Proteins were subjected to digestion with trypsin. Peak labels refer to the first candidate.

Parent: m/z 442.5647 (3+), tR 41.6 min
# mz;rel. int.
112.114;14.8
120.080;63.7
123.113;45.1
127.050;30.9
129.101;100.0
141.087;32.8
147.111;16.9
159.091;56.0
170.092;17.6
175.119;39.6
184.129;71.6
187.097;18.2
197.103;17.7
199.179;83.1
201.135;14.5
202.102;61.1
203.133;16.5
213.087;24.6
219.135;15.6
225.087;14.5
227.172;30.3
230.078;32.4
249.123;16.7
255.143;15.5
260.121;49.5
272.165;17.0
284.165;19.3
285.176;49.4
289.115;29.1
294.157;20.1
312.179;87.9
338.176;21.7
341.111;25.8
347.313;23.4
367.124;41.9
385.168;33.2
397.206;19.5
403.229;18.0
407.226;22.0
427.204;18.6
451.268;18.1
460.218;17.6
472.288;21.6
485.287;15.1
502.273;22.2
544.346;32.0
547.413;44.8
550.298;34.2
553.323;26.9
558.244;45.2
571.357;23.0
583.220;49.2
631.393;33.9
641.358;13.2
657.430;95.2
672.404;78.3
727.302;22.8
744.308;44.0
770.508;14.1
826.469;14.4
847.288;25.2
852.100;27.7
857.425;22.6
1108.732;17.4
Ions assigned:
- 159.091: W immonium
- 175.119: y1
- 312.179: y2
- 338.176: b3-18
- 427.204: y3
- 451.268: b4-18
- 558.244: y4
- 727.302: y5-17
- 857.425: y6
Best match: QNIILWMDHR (very high)
Elemental formula: C59H92N18O15S; Matched intensity: 16%; Bond coverage: 5 of 9; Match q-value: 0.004; Order taken from the database: Q1-I4, L5-W6